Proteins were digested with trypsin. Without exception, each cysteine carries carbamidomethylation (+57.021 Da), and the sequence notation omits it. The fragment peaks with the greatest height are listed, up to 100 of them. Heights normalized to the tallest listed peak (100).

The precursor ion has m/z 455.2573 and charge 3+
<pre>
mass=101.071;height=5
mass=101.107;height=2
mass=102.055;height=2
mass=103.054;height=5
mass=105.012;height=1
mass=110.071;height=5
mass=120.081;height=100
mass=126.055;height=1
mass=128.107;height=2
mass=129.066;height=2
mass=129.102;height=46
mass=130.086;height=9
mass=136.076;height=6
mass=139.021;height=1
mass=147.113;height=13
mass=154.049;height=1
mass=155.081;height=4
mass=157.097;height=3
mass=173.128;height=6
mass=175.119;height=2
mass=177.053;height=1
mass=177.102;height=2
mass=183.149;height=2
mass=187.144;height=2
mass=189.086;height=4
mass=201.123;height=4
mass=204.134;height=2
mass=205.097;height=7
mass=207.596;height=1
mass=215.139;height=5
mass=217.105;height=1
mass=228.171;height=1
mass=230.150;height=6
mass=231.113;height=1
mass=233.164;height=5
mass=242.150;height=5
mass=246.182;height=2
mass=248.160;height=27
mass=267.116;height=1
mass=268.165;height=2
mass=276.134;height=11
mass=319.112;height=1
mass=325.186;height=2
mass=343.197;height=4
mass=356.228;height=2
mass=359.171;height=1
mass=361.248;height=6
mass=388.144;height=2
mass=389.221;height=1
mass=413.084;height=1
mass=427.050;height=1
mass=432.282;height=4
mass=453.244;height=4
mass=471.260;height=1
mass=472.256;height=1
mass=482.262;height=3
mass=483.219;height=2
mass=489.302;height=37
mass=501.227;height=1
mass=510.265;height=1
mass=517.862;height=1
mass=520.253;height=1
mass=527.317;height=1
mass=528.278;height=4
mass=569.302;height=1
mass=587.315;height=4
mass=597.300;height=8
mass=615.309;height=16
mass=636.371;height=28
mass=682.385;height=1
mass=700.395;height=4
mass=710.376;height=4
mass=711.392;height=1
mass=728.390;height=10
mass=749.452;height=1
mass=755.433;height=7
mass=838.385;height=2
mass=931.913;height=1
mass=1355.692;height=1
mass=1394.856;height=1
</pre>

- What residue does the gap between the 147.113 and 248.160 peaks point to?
  A residue mass of 101.048, that of threonine (T), matches the observed gap of 101.047.

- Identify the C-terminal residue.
  K (lysine).

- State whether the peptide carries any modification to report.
  Affirmative: deamidation on N5.

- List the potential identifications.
  KVGAN[Deamidated]GSLFGAITK
Confidence: secure

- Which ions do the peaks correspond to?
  {"120.081": "imm. F", "129.102": "y1-H2O", "489.302": "y5", "636.371": "y6", "248.160": "y2", "615.309": "b7", "147.113": "y1", "276.134": "internal FGA", "728.390": "b8", "130.086": "y1-NH3", "597.300": "b7-H2O", "205.097": "internal FG", "361.248": "y3", "230.150": "y2-H2O", "173.128": "internal SL-CO", "215.139": "internal IT", "242.150": "internal GAI", "101.071": "internal GA-CO", "700.395": "a8", "528.278": "b6", "587.315": "a7", "710.376": "b8-H2O", "453.244": "b5-H2O", "201.123": "internal SL", "343.197": "internal GAIT", "432.282": "y4", "157.097": "internal VG", "268.165": "b3-NH3", "187.144": "internal IT-CO", "356.228": "b4", "177.102": "internal FG-CO", "101.107": "a1", "129.066": "internal GA", "389.221": "internal LFGA", "682.385": "precursor++", "749.452": "y7", "471.260": "b5", "510.265": "b6-H2O", "228.171": "b2"}